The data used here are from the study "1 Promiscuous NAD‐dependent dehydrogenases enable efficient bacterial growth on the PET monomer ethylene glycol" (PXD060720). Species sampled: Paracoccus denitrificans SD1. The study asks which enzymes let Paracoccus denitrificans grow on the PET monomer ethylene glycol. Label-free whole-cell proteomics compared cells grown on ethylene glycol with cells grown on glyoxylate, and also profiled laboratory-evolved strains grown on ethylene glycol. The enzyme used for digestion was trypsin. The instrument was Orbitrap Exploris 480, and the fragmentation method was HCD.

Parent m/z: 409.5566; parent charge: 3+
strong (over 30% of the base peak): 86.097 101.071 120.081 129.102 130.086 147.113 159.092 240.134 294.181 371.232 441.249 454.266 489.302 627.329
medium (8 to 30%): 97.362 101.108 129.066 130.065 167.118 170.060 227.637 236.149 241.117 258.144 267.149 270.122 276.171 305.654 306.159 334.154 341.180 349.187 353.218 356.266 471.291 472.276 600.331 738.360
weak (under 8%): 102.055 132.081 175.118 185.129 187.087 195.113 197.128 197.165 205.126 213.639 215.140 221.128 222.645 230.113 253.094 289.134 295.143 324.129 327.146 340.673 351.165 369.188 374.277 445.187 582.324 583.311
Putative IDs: {"KELTQWFFK": 0.99}
Modified residues: none | Mass error: -1.3 ppm | Share of listed intensity explained: 80% | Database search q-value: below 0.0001 | Protein match: Leucine--tRNA ligase (leuS, A1B5Q5) | Location: 183-191 | Organism: Paracoccus denitrificans | Neutral mass: 1225.648 Da
Explained peaks:
imm(L/I) 86.097
imm(Q) 101.071
a1 101.108
imm(E) 102.055
imm(F) 120.081
y1-H2O 129.102
y1-NH3 130.086
y1 147.113
imm(W) 159.092
LT-H2O internal 197.128
LT internal 215.140
y3^2+ 221.128
b4-H2O^2+ 227.637
TQ internal 230.113
b2-H2O 240.134
b2-NH3 241.117
b2 258.144
FF-CO internal 267.149
y2-H2O 276.171
y2 294.181
FF internal 295.143
y4-NH3^2+ 305.654
WF-CO internal 306.159
WF internal 334.154
b3-H2O 353.218
b3 371.232
y3 441.249
b4-H2O 454.266
b4 472.276
b5-H2O 582.324
b5-NH3 583.311
b5 600.331
y4 627.329
y5-NH3 738.360